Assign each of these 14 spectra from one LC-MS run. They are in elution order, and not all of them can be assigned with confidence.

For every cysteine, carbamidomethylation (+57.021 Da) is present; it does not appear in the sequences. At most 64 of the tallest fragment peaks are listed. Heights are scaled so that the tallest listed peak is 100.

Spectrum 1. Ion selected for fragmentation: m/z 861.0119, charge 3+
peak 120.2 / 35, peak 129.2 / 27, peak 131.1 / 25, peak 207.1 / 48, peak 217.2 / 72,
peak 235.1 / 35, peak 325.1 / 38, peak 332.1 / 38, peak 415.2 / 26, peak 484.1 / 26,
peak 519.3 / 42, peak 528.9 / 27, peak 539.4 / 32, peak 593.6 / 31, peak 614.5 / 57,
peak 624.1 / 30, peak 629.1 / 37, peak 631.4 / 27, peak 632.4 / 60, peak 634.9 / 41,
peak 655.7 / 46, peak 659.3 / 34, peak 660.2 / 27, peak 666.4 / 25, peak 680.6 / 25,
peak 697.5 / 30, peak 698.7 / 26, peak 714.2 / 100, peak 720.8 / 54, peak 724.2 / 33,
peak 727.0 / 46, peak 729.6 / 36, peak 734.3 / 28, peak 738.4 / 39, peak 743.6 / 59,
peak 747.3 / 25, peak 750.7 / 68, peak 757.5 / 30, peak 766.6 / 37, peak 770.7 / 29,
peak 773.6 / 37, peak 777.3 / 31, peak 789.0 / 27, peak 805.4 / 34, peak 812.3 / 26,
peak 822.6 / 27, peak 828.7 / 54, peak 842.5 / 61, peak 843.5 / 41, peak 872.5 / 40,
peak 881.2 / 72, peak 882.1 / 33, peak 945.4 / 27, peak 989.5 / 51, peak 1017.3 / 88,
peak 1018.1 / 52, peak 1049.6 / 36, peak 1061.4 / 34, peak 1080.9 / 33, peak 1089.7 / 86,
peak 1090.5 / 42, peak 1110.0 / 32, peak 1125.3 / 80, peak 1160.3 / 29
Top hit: FSAGSGSESHTESSRSDDEDS(+79.97)QAK (probable)
Backbone bonds with an ion: 4 of 23
Annotation:
120.2	imm(F)
129.2	y1-H2O
207.1	a2
235.1	b2
415.2	y4-H3PO4
659.3	y6-H3PO4 or y11++
757.5	y6
789.0	b16-H2O++ or b22+++
812.3	y23+++ or b23+++
828.7	prec-H3PO4+++
872.5	y7
945.4	y17-H3PO4++
1110.0	y20++

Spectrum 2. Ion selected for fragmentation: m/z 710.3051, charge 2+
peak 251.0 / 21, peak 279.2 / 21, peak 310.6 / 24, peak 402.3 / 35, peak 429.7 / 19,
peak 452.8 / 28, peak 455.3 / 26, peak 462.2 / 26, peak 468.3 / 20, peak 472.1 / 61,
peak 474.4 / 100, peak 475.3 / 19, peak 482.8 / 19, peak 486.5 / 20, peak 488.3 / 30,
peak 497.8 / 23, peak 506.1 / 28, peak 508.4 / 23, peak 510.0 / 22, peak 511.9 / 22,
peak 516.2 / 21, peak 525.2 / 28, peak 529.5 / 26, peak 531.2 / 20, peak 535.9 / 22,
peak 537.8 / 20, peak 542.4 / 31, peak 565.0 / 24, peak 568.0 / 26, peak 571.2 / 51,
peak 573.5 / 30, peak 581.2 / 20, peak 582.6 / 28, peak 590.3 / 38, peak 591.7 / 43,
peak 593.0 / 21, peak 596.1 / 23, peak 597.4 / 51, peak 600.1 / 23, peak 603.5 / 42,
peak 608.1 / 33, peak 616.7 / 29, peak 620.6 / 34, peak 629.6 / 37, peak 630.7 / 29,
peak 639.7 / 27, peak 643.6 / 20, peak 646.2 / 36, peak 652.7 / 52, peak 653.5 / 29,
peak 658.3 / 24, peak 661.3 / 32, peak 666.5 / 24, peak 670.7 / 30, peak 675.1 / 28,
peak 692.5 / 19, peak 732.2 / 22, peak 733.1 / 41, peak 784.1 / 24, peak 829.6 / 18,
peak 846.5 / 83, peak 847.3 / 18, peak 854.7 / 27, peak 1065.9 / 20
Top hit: GT(+79.97)TSFNEEGNRK (uncertain); alternatively GTT(+79.97)SFNEEGNRK (outside chance); alternatively GTTS(+79.97)FNEEGNRK (outside chance)
The fragments leave the site open.
Annotation (best match):
474.4	y4
475.3	y4 iso1
590.3	b6-H3PO4
591.7	y10++
603.5	y5
661.3	prec-H3PO4++
846.5	y7

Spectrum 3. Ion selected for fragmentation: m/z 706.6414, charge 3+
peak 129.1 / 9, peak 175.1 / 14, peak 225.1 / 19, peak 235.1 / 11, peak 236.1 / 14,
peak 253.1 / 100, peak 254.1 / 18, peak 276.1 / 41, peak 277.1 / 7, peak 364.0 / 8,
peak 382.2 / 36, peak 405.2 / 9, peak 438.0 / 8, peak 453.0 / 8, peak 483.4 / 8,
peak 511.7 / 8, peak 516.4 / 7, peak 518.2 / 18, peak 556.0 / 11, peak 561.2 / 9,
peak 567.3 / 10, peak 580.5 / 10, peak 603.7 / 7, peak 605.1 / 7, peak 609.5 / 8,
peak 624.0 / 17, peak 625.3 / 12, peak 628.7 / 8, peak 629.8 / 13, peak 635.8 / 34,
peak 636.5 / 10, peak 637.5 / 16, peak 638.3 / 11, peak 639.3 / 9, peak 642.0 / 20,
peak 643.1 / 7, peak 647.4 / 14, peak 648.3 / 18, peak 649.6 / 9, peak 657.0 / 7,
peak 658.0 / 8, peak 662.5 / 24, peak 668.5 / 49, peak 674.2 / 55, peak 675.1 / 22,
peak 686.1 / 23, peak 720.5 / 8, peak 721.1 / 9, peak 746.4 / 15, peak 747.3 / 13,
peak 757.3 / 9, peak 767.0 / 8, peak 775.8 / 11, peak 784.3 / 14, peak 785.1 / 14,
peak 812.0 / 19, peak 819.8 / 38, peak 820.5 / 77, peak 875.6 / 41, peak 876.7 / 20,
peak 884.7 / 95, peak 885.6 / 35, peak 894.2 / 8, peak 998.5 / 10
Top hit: DHEAQS(+79.97)TRDHDVELETR (favoured); alternatively DHEAQST(+79.97)RDHDVELETR (outside chance)
The fragments leave the site open.
Annotation (best match):
175.1	y1
225.1	a2
235.1	b2-H2O
253.1	b2
276.1	y2
364.0	b3-H2O
382.2	b3
405.2	y3
453.0	b4
511.7	b9-H3PO4++
518.2	y4
556.0	y13+++
561.2	b9++
580.5	b10-H3PO4++
635.8	y10++
647.4	y5
668.5	y16+++
674.2	prec-H3PO4+++
686.1	y11++
720.5	y12-H3PO4++
746.4	y6
884.7	y15-H3PO4++
998.5	y8

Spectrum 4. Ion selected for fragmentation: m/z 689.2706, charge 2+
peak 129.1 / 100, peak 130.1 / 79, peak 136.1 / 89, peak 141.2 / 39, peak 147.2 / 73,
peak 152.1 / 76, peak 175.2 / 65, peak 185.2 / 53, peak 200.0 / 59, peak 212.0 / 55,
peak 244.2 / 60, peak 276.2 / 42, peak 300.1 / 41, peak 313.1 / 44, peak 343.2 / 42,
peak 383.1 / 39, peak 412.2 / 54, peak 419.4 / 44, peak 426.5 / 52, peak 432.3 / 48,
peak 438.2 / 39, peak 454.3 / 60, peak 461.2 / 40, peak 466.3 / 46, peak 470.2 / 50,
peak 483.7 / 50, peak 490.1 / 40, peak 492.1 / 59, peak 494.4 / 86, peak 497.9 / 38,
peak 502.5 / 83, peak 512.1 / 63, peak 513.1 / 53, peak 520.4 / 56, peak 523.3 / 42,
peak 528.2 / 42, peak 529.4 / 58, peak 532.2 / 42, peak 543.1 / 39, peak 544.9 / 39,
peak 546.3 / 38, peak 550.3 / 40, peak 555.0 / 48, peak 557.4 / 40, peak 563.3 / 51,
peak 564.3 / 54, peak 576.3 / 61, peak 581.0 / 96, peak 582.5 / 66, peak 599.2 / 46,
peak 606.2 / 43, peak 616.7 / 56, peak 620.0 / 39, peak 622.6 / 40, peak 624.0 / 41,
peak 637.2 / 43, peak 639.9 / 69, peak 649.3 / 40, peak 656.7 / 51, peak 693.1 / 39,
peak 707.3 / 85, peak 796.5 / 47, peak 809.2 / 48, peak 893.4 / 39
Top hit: TS(+79.97)TDWSTENEK (uncertain); alternatively T(+79.97)STDWSTENEK (outside chance); alternatively TST(+79.97)DWSTENEK (outside chance)
The fragments leave the site open.
Annotation (best match):
147.2	y1
276.2	y2
620.0	y5
707.3	y6
893.4	y7

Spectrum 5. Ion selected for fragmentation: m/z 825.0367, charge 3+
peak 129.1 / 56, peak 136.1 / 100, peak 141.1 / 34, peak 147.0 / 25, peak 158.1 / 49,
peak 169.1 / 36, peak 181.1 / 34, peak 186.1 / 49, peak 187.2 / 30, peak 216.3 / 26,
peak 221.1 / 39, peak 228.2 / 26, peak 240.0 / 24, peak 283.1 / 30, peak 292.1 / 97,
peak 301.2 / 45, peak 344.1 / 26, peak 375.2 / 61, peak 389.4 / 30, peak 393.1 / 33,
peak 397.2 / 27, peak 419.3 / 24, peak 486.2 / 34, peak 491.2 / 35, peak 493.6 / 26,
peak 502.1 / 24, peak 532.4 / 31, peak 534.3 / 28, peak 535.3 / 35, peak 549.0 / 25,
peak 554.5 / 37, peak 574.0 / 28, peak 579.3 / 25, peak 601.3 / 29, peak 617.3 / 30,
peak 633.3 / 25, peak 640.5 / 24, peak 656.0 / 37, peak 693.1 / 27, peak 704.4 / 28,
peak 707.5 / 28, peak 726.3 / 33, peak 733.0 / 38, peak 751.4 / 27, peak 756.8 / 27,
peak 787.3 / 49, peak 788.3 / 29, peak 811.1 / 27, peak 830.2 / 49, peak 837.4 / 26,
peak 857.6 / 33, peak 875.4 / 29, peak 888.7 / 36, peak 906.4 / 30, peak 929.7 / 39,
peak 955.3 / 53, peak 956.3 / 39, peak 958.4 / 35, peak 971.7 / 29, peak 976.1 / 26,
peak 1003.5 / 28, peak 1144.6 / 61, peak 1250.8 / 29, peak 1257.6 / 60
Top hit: NADANLGVEKIDS(+79.97)NDSSEDGSKK (favoured); alternatively NADANLGVEKIDSNDSS(+79.97)EDGSKK (outside chance); alternatively NADANLGVEKIDSNDS(+79.97)SEDGSKK (outside chance)
The fragments leave the site open.
Annotation (best match):
129.1	y1-H2O
147.0	y1
158.1	a2
186.1	b2
283.1	b3-H2O
301.2	b3
344.1	a4 or y3-H2O
419.3	y4
486.2	b5
534.3	y5
617.3	y11++
704.4	b13++
787.3	y22+++
811.1	y15-H3PO4++
837.4	y8
906.4	b17++
1144.6	y21++

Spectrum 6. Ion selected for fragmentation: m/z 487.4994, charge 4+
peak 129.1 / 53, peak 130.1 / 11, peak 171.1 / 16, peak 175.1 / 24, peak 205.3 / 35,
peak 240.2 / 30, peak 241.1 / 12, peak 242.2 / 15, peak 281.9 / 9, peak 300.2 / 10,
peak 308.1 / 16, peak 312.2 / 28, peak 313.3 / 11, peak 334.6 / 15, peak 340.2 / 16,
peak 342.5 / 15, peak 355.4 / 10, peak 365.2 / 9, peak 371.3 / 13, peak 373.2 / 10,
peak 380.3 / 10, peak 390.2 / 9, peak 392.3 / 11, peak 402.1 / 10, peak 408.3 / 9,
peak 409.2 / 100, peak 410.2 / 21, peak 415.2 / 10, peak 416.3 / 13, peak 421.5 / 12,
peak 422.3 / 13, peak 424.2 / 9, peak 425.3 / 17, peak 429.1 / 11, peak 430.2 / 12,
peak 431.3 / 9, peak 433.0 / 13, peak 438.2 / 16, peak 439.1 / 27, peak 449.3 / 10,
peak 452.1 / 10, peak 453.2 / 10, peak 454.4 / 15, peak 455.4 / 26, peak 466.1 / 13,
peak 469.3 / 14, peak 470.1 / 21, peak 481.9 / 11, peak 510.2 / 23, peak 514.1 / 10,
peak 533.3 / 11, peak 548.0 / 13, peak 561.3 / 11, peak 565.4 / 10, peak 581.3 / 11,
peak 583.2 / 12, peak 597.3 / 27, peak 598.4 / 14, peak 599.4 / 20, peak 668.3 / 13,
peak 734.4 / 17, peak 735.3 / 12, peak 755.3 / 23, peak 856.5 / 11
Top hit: LKEEVLT(+79.97)PTTSASTPHR (favoured); alternatively LKEEVLTPT(+79.97)TSASTPHR (outside chance)
The fragments leave the site open.
Annotation (best match):
175.1	y1
205.3	y3++
242.2	b2
300.2	b5++
312.2	y2
371.3	b3
409.2	y3
410.2	y3 iso1
510.2	y4
548.0	b10-H3PO4++
597.3	y5
598.4	y5 iso1
599.4	b5
668.3	y6
755.3	y7

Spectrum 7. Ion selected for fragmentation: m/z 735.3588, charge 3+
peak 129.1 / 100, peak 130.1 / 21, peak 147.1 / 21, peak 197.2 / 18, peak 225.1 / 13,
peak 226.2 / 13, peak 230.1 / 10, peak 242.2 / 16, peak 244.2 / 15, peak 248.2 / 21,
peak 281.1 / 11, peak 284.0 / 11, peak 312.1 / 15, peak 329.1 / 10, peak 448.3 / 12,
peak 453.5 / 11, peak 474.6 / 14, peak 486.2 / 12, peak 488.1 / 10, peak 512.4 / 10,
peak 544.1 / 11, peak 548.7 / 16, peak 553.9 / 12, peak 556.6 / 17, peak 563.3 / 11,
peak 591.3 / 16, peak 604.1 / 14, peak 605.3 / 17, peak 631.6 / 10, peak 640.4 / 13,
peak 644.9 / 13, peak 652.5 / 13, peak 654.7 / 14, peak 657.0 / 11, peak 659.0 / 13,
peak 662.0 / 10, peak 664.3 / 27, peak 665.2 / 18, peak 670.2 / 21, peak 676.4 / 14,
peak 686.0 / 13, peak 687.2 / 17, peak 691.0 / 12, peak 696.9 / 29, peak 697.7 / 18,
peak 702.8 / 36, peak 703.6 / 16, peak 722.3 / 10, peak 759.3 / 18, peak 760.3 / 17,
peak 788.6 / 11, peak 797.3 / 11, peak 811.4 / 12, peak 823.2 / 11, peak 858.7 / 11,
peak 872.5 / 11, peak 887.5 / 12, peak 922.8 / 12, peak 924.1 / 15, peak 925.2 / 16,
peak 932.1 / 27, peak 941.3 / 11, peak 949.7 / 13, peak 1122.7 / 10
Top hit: KLSS(+79.97)SMPNS(+79.97)PKKPVDSLTK (uncertain); alternatively KLSSS(+79.97)MPNS(+79.97)PKKPVDSLTK (outside chance); alternatively KLS(+79.97)SSMPNS(+79.97)PKKPVDSLTK (outside chance)
The fragments leave the site open.
Annotation (best match):
129.1	y1-H2O
147.1	y1
242.2	b2
248.2	y2
448.3	y4
563.3	y5
591.3	y11-H3PO4++
640.4	y11++
702.8	prec-H3PO4+++
811.4	b7
887.5	y8

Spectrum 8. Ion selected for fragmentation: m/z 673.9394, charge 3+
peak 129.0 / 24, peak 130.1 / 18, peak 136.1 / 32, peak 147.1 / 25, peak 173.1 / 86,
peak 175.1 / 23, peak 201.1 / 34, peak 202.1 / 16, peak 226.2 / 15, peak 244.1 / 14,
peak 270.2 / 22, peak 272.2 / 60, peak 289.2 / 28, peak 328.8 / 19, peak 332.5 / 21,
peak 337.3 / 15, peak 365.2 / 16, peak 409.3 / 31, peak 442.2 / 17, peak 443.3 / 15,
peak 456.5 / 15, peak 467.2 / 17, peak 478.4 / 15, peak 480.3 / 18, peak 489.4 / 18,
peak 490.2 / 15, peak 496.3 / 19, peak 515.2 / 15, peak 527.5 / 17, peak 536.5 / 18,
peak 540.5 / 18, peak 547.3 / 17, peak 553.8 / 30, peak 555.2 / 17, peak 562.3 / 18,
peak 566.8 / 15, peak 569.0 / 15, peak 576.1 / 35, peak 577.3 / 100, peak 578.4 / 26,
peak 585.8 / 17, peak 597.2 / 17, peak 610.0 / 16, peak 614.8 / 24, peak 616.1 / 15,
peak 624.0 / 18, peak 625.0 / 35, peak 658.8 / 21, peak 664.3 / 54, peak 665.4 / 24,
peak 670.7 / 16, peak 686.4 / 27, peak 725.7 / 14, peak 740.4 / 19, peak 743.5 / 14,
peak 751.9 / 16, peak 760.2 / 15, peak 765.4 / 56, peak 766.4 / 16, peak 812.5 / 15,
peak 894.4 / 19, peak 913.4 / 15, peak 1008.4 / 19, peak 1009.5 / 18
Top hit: SLS(+79.97)SQS(+79.97)FDNETSPAHPR (uncertain); alternatively SLS(+79.97)S(+79.97)QSFDNETSPAHPR (outside chance); alternatively SLSS(+79.97)QS(+79.97)FDNETSPAHPR (outside chance)
The fragments leave the site open.
Annotation (best match):
173.1	a2
175.1	y1
201.1	b2
270.2	b3-H3PO4
272.2	y2
289.2	y5++
409.3	y3
480.3	y4
562.3	y10++
577.3	y5
578.4	y5 iso1
664.3	y6
665.4	y6 iso1
765.4	y7
766.4	y7 iso1
894.4	y8
1008.4	y9

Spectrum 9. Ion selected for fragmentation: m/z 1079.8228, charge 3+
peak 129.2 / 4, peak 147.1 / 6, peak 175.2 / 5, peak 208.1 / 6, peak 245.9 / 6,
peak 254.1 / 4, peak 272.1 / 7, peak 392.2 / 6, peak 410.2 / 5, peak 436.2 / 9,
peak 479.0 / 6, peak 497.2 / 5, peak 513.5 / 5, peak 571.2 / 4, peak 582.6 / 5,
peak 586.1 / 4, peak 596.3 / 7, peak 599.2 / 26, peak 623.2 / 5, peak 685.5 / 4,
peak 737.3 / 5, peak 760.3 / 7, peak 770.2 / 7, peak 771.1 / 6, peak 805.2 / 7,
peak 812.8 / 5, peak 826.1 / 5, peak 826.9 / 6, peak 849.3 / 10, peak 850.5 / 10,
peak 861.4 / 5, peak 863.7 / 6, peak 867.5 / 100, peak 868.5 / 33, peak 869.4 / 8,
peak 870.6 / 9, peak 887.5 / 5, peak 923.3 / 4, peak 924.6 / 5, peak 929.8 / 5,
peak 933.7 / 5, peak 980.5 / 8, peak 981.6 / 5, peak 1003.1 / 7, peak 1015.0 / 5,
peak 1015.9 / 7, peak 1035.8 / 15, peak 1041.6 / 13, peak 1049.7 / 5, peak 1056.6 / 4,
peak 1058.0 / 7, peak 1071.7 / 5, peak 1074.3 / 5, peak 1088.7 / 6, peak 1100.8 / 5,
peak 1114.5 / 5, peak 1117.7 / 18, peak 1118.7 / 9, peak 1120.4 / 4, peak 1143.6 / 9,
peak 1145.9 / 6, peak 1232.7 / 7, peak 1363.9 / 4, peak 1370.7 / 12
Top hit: QPTGSYTDNFYGS(+79.97)PSSVHDHLPPSQSVPR (outside chance); alternatively QPTGSYTDNFYGSPS(+79.97)SVHDHLPPSQSVPR (outside chance); alternatively QPTGSYTDNFYGSPSS(+79.97)VHDHLPPSQSVPR (outside chance)
The fragments leave the site open.
Annotation (best match):
175.2	y1
208.1	b2-H2O
272.1	y2
685.5	y12++
850.5	y8-NH3 or b8
867.5	y8
868.5	y8 iso1
870.6	y16++
980.5	y9
981.6	y9 iso1
1015.0	y19-H3PO4++
1088.7	y20-H3PO4++
1117.7	y10
1118.7	y10 iso1
1232.7	y11

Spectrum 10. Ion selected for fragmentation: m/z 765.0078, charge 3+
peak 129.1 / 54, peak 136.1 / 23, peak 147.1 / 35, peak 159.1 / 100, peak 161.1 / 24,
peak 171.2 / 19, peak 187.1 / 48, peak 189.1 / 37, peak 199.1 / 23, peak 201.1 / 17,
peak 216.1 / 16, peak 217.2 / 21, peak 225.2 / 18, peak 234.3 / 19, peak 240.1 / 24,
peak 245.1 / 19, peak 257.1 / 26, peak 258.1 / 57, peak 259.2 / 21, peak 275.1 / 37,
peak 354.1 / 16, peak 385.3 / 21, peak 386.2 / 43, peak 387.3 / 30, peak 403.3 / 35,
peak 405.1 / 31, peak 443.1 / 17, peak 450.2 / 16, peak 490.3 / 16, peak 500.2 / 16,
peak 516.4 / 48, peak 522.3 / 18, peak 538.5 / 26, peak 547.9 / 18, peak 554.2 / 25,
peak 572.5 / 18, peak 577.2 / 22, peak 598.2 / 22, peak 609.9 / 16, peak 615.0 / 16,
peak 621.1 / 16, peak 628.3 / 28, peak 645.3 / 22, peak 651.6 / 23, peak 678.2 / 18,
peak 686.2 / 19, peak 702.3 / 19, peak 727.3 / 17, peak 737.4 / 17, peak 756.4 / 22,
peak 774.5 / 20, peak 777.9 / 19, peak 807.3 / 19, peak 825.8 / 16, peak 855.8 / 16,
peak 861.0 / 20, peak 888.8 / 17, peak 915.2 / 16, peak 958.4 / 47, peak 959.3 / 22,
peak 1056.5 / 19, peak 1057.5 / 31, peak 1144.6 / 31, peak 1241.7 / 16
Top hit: TSSEISANFNSVS(+79.97)DEELQQK (probable)
Backbone bonds with an ion: 10 of 19
Annotation:
129.1	y1-H2O
147.1	y1
161.1	a2
189.1	b2
258.1	b3-H2O
275.1	y2
385.3	y3-H2O
386.2	y3-NH3
403.3	y3
405.1	b4
490.3	a5
500.2	b5-H2O
516.4	y4
628.3	y5-NH3
645.3	y5
756.4	y6-H2O
774.5	y6
888.8	y15++
958.4	y8-H3PO4
959.3	y8-H3PO4 iso1
1056.5	y8
1057.5	y9-H3PO4

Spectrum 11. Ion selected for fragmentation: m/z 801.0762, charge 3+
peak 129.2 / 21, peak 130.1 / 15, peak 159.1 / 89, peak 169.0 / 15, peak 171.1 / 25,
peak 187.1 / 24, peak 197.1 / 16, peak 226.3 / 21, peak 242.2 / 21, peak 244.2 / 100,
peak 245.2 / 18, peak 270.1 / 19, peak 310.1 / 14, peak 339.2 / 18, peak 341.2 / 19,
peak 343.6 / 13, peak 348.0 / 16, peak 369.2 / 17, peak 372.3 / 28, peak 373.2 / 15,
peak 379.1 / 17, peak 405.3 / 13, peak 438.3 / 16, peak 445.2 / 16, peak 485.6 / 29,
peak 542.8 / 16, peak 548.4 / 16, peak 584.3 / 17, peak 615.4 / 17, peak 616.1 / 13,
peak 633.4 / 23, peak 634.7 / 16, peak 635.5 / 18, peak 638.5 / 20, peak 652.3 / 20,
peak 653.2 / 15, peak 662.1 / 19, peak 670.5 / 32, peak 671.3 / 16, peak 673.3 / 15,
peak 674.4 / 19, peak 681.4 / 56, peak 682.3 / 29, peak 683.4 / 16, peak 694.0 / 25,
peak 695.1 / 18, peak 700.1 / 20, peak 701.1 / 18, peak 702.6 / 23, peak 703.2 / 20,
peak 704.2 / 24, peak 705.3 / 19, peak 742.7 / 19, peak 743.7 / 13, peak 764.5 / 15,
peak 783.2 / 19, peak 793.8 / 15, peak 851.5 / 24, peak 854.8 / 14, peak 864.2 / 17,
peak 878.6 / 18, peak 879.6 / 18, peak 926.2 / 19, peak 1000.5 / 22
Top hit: SVTS(+79.97)PTYTPVALQNT(+79.97)PVLKPK (outside chance); alternatively SVTSPTYT(+79.97)PVALQNT(+79.97)PVLKPK (outside chance); alternatively SVTSPTY(+79.97)TPVALQNT(+79.97)PVLKPK (outside chance); alternatively SVT(+79.97)SPTYTPVALQNT(+79.97)PVLKPK (outside chance)
The fragments leave the site open.
Annotation (best match):
159.1	a2
187.1	b2
244.2	y2
270.1	b3-H2O
341.2	y6++
372.3	y3
548.4	b10-H2O++
681.4	y6
682.3	y6 iso1
764.5	y7-H3PO4
878.6	y8-H3PO4

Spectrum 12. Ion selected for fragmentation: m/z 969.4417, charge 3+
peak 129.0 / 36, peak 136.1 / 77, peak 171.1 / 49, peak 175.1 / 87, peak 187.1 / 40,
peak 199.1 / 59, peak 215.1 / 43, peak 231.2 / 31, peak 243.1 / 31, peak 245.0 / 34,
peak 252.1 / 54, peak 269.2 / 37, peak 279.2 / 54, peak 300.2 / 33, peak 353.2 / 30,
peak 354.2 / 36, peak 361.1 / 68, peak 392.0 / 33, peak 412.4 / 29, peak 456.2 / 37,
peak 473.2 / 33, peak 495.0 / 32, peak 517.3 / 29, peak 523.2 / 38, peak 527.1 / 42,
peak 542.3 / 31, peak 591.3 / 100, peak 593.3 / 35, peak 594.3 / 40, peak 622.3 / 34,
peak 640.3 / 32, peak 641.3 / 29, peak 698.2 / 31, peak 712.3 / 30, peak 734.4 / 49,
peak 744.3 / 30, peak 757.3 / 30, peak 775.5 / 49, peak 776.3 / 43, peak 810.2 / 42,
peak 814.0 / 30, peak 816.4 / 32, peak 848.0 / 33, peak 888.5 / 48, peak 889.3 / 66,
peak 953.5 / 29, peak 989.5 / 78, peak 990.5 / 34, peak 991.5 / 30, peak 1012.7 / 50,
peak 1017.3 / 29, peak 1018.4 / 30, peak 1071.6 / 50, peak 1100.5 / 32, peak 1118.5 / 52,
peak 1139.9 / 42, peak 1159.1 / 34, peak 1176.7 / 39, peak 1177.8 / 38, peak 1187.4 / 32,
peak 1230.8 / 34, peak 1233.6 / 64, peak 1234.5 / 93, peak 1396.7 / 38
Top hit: VVEGLENDASGVELYDETLS(+79.97)DTESVR (secure)
Backbone bonds with an ion: 5 of 25
Annotation:
136.1	imm(Y)
171.1	a2
175.1	y1
199.1	b2
300.2	a3
361.1	y3
591.3	y5
989.5	y9-H3PO4
1071.6	b11
1118.5	y10-H3PO4

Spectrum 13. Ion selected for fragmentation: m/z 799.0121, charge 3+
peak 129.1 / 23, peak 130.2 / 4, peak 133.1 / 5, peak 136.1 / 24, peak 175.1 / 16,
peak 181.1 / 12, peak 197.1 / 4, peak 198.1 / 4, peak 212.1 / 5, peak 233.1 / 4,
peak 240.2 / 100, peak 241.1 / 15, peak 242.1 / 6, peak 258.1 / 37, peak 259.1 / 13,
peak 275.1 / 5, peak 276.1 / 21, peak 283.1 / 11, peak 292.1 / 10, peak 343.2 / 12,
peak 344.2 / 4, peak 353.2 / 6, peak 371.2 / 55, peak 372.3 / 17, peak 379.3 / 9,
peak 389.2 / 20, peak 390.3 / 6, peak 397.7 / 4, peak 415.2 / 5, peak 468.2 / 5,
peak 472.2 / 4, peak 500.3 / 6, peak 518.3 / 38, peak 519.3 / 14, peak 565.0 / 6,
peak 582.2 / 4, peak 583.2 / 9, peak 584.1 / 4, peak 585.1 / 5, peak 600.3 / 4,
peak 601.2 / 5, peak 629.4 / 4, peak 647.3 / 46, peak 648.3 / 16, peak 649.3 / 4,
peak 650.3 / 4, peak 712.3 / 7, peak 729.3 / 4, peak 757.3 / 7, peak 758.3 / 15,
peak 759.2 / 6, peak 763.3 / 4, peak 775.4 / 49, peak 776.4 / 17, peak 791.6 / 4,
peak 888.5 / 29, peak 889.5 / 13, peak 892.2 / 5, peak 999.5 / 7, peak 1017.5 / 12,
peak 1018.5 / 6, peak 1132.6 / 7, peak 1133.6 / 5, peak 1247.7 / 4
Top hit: (+42.01)-SQLFYQGDS(+79.97)DDELQEELTR (favoured); alternatively (+42.01)-SQLFY(+79.97)QGDSDDELQEELTR (outside chance)
The fragments leave the site open.
Annotation (best match):
136.1	imm(Y)
175.1	y1
258.1	b2
276.1	y2
343.2	a3
353.2	b3-H2O
371.2	b3
372.3	b3 iso1
389.2	y3
390.3	y3 iso1
518.3	y4 or b4
583.2	b10-H3PO4++
629.4	y5-H2O
647.3	y5
648.3	y5 iso1
757.3	y6-H2O
758.3	y6-NH3
759.2	y6-NH3 iso1
775.4	y6
776.4	y6 iso1
888.5	y7
889.5	y7 iso1
999.5	y8-H2O
1017.5	y8
1018.5	y8 iso1
1132.6	y9
1247.7	y10

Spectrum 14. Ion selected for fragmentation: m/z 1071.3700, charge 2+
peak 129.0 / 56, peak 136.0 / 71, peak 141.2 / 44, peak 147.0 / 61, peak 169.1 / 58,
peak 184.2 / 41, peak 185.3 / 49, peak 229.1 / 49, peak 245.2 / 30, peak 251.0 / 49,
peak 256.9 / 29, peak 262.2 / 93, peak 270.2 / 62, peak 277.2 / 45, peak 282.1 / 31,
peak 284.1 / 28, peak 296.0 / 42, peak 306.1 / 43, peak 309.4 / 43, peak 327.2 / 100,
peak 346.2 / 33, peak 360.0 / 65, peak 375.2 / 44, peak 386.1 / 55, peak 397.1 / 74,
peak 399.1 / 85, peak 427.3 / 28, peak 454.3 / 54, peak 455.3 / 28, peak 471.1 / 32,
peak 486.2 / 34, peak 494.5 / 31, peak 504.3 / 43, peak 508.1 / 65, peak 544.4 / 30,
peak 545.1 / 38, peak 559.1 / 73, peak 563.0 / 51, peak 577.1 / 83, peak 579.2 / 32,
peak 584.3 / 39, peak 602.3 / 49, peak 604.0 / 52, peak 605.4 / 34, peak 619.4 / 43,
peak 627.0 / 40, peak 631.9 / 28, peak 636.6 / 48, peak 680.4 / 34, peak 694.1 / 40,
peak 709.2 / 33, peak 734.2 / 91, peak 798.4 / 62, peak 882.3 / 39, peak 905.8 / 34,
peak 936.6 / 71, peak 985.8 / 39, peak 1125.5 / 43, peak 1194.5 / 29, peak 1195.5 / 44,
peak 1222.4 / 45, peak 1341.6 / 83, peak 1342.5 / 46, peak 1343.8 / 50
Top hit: AS(+79.97)ADDYFS(+79.97)DFEDDELDK (probable); alternatively AS(+79.97)ADDY(+79.97)FSDFEDDELDK (outside chance)
The fragments leave the site open.
Backbone bonds with an ion: 7 of 16
Annotation (best match):
129.0	y1-H2O
136.0	imm(Y)
147.0	y1
245.2	y2-NH3
262.2	y2
282.1	a3
327.2	b4-H3PO4
375.2	y3
504.3	y4
619.4	y5
734.2	y6
1125.5	y9
1194.5	y10-H3PO4
1341.6	y11-H3PO4
1342.5	y11-H3PO4 iso1

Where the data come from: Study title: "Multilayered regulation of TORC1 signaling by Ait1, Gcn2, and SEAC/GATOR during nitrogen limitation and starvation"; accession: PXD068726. The sample under study is from Saccharomyces cerevisiae. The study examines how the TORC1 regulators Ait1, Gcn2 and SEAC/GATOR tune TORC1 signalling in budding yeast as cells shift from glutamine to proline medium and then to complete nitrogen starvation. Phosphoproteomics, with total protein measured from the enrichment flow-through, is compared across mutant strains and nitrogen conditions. Digest: trypsin. Run on Orbitrap Fusion Lumos. Low-resolution MS/MS; allow 0.5 m/z on fragment masses.